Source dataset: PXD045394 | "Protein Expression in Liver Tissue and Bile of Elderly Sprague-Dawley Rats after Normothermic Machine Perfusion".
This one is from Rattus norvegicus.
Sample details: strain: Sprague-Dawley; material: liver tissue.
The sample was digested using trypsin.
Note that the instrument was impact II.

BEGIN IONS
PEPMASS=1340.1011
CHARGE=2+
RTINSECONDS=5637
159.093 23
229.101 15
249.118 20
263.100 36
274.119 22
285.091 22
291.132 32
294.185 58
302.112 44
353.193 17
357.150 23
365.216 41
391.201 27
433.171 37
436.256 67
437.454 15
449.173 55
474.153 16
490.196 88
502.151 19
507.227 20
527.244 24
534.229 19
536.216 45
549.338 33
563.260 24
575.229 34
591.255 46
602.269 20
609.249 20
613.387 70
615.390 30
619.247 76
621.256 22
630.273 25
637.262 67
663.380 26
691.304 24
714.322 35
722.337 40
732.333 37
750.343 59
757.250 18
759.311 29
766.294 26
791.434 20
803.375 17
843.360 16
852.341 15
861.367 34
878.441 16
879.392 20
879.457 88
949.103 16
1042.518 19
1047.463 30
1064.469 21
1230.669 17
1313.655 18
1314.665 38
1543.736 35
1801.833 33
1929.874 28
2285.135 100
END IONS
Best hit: TSWDFIEGEADDGITYSENIAAFK
Probability correct: 99%
Mods: none; Calculated mass: 2678.2024 Da; Bond coverage: 13 of 23; From protein: 2-Hydroxyacid oxidase 2 (Hao2, Q07523); Species: Rattus norvegicus; Measured neutral mass: 2678.188 Da; Order taken from the database: T1-D4, G8-A10, G13-T15, S17-E18, F23-K24
Peak annotations:
* 159.09 = imm. W
* 294.19 = y(2)
* 357.15 = b(3)-18
* 365.22 = y(3)
* 436.26 = y(4)
* 490.20 = b(4)
* 536.22 = SWDF internal
* 549.34 = y(5)
* 619.25 = b(5)-18
* 637.26 = b(5)
* 663.38 = y(6)
* 732.33 = b(6)-18
* 750.34 = b(6)
* 861.37 = b(7)-18
* 879.39 = b(7)
* 879.46 = y(8)
* 1042.52 = y(9)
* 1313.66 = y(12)
* 1543.74 = y(14)
* 1929.87 = y(18)